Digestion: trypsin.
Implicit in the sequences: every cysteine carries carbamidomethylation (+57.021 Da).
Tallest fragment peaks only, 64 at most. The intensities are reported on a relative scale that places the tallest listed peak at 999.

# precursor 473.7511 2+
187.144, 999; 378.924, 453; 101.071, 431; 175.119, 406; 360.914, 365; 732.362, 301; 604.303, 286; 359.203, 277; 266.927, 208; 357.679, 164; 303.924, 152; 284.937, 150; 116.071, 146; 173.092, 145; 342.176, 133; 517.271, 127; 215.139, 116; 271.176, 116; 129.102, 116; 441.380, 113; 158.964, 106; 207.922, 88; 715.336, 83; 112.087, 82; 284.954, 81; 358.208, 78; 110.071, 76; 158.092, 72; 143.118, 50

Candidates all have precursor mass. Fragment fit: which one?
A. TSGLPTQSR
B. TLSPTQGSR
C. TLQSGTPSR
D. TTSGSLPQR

Choice C, TLQSGTPSR. b and y ions matched: 1 for A, 3 for B, 6 for C and 1 for D.

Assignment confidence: 99%
Explained peaks: 101.071 (imm(Q)) | 112.087 (imm(R-NH3)) | 158.092 (y1-NH3) | 175.119 (y1) | 187.144 (a2) | 215.139 (b2) | 342.176 (y3-NH3) | 357.679 (y7-H2O^2+) | 359.203 (y3) | 517.271 (y5) | 604.303 (y6) | 715.336 (y7-NH3) | 732.362 (y7)